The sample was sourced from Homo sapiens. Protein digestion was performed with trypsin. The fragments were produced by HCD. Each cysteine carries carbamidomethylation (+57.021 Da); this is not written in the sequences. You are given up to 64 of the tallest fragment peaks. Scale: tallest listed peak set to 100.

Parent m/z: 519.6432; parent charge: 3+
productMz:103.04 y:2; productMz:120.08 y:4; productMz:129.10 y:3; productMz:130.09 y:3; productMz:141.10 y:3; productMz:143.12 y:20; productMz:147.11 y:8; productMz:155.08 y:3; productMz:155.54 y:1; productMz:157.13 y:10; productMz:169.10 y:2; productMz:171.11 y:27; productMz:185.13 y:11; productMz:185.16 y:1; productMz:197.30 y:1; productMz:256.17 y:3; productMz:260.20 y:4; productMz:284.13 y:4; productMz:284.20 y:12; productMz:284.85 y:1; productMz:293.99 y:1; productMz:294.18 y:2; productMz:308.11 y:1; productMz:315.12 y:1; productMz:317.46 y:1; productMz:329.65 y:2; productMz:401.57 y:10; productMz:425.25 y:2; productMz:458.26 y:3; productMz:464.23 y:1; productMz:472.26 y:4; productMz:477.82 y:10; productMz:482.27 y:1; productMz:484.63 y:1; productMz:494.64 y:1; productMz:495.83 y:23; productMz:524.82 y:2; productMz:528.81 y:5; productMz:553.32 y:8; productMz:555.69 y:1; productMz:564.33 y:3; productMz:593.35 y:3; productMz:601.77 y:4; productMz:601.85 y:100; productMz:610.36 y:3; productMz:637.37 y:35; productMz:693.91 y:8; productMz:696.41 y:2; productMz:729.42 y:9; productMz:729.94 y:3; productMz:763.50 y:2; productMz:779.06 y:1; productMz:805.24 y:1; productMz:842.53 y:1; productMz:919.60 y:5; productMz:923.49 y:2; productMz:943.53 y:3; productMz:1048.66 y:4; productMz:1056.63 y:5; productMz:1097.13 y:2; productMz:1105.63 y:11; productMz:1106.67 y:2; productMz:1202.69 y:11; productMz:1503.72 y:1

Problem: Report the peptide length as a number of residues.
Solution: 15 amino acid residues.

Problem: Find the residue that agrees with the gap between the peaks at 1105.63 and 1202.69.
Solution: The step is 97.06; proline (P) has residue mass 97.05 and matches it.

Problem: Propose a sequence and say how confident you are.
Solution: VALAPGEGVSRLFLK [confident]

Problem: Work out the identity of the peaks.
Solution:
  147.11 y1
  260.20 y2
  524.82 y9²⁺
  1105.63 y10
  553.32 y10²⁺
  1202.69 y11
  601.85 y11²⁺
  637.37 y12²⁺
  693.91 y13²⁺
  729.42 y14²⁺
  171.11 b2
  284.20 b3
  129.10 y1-H2O
  130.09 y1-NH3
  143.12 a2
  141.10 int. AP-CO
  155.08 int. PG
  157.13 int. AL-CO
  169.10 int. AP
  185.13 int. AL
  256.17 int. ALA
  284.13 int. PGE
  120.08 imm(F)